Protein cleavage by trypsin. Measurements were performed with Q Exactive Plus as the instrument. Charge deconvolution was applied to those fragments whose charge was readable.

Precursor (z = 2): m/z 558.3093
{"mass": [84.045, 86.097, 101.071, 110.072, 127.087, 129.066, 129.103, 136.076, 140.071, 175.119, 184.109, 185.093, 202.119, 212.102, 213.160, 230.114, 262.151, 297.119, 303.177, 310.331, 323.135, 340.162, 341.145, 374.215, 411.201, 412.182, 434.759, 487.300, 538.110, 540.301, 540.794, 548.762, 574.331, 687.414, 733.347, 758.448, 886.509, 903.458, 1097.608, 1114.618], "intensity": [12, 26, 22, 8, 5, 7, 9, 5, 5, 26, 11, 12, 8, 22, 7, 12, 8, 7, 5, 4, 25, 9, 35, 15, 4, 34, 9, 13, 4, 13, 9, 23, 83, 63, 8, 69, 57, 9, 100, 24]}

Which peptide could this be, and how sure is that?
QTQALSLAQR, confident

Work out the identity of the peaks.
- 574.331: y5+
- 758.448: y7+
- 687.414: y6+
- 886.509: y8+
- 341.145: b3-NH3+
- 412.182: b4-NH3+
- 86.097: Imm-L/I
- 175.119: y1+
- 101.071: a1+
- 212.102: b2-H2O+
- 374.215: y3+
- 487.300: y4+
- 230.114: b2+
- 84.045: Imm-Q-NH3
- 434.759: y8-H2O++
- 340.162: b3-H2O+
- 202.119: a2+
- 303.177: y2+
- 411.201: b4-H2O+

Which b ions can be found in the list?
b2.

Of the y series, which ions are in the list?
y1, y2, y3, y4, y5, y6, y7 and y8.

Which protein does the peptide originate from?
NAD-specific glutamate dehydrogenase (gdhB, Q9HZE0), residues 1219 to 1228.

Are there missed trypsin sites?
None.